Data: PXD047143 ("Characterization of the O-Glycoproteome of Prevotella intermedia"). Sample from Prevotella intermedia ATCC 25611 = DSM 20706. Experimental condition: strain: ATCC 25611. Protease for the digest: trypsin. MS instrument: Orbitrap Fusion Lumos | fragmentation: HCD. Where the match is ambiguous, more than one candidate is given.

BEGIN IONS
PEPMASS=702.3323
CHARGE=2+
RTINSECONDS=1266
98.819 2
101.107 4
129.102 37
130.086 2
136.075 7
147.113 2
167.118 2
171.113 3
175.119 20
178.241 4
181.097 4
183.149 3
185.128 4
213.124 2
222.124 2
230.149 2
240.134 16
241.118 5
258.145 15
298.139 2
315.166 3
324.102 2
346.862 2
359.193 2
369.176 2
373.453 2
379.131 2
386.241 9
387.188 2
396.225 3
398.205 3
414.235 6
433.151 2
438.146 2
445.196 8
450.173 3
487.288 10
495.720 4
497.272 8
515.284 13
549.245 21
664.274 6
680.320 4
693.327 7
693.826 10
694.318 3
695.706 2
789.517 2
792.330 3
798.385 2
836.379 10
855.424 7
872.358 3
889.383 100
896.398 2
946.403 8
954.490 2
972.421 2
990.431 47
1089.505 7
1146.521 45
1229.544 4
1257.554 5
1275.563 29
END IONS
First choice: KEGVTPQDVC[+57.0215]DR (confident)
Calculated mass: 1402.6511 Da; Mass error: -0.7 ppm; Matched intensity: 78%; Species: Prevotella intermedia; Precursor neutral mass: 1402.650 Da; Order taken from the database: C10-D11
Fragment ions:
101.107,a1+
175.119,y1+
230.149,a2+
240.134,b2-H2O+
241.118,b2-NH3+
258.145,b2+
298.139,b3-NH3+
315.166,b3+
386.241,a4+
387.188,internal EGVT
396.225,b4-H2O+
414.235,b4+
433.151,y3-NH3+
445.196,y7++
450.173,y3+
487.288,a5+
495.720,y8++
497.272,b5-H2O+
515.284,b5+
549.245,y4+
664.274,y5+
693.327,prec-H2O++
693.826,prec-NH3++
792.330,y6+
855.424,b8+
872.358,y7-NH3+
889.383,y7+
954.490,b9+
972.421,y8-H2O+
990.431,y8+
1089.505,y9+
1146.521,y10+
1229.544,b11+
1257.554,y11-H2O+
1275.563,y11+